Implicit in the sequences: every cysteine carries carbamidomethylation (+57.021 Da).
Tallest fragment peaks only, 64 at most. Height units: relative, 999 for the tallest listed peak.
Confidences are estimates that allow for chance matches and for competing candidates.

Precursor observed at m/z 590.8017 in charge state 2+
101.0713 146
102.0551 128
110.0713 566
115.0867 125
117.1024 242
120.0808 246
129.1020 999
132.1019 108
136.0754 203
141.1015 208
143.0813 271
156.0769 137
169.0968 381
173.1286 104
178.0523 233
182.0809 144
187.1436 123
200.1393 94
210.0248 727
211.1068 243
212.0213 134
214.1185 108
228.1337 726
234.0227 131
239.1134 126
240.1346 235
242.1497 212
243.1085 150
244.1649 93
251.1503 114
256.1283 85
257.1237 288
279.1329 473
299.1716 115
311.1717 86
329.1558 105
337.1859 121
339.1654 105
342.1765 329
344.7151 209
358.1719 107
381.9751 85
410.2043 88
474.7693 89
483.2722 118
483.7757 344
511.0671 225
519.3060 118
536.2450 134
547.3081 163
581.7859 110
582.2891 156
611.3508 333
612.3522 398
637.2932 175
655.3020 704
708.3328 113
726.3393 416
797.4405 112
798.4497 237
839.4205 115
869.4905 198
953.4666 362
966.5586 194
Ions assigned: y2 +HT at 257.1237; y3 +T at 358.1719; y6 +PAE at 655.3020; y7 +A at 726.3393; y8 +L at 839.4205; y9 +N at 953.4666; b2 +VQ at 228.1337; b3 +N at 342.1765; y1-H2O at 102.0551; y2-H2O at 239.1134; y6-H2O at 637.2932; y7-H2O at 708.3328; b2-NH3 at 211.1068; a2 at 200.1393; p-NH3 2+ at 582.2891; int. APA at 240.1346; int. NLA at 299.1716; int. PAETH at 536.2450; imm(Q) at 101.0713; imm(H) at 110.0713
Putative peptide: VQNLAPAETHT, high, 99%
Precursor error: +0.4 ppm; Matched intensity: 36%; Backbone bonds with an ion: 6 of 10; From protein: Inositol polyphosphate 1-phosphatase (INPP1, P49441); Position in protein: 389-399; Organism: Homo sapiens; Measured neutral mass: 1179.589 Da; Order taken from the database: V1-Q2, P6-E8, H10-T11

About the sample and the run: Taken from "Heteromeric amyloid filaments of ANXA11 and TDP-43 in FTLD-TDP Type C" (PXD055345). The material is from Homo sapiens. The sample: material: prefrontal cortex, sarkosyl-insoluble filament extract; clinical group: FTLD-TDP type C; extract: sarkosyl-insoluble, chymotrypsin digest; fraction: 1. Proteins were proteolysed with chymotrypsin. Mass spectrometer: Q Exactive Plus. Fragmentation method: HCD.